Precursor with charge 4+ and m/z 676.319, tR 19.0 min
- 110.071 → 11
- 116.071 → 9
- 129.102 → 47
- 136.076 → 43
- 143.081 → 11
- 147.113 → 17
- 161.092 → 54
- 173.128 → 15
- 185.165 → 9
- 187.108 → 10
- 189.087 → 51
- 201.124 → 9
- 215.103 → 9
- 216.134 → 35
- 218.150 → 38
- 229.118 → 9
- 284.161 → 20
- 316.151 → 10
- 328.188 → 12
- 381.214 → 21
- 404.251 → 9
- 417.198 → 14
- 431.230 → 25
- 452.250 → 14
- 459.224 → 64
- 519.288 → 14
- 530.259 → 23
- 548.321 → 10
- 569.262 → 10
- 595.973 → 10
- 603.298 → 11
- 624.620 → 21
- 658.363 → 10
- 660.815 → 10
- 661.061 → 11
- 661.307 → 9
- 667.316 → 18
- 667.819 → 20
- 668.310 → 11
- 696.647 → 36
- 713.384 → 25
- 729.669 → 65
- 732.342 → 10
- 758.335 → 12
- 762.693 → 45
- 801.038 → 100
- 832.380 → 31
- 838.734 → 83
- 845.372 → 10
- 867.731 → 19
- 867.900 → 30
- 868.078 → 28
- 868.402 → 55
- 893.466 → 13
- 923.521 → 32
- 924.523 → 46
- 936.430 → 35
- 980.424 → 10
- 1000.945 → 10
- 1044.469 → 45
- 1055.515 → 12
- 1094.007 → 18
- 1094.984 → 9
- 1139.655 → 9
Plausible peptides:
1. TSLDVVSEHAAEEESARQEDSERK (0.99)
Modified residues: none
Molecular formula: C108H176N34O47
Matched intensity: 60%
Taxon: Akkermansia muciniphila
Residues whose order the peaks leave open: T1-S2, A11-E12, S15-D20, S21-R23
Fragment assignments: 110.071 immonium H; 129.102 y1-H2O; 143.081 int(AA); 147.113 y1; 161.092 a2; 173.128 int(SL-CO); 187.108 int(VS); 189.087 b2; 201.124 int(SL); 215.103 int(DV); 229.118 int(LD); 284.161 b3-H2O; 316.151 int(SLD); 328.188 int(LDV); 417.198 b4; 519.288 y4; 603.298 y10^2; 624.620 y16^3; 667.819 y11^2; 696.647 y18^3; 729.669 y19^3; 732.342 y12^2; 762.693 y20^3; 801.038 y21^3; 832.380 y14^2; 838.734 y22^3; 867.900 y15^2; 868.402 y15^2+i; 936.430 y16^2; 1000.945 y17^2; 1044.469 y18^2; 1094.007 y19^2

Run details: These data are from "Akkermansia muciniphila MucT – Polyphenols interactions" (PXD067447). The sample derives from Akkermansia muciniphila ATCC BAA-835. Sample details: strain: MucT (ATCC BAA-835); material: cells; medium: basal medium; treatment: vehicle control; time: 12 h. Proteolytic enzyme: trypsin. Fragmentation was carried out by HCD, with Orbitrap Exploris 480 as the instrument.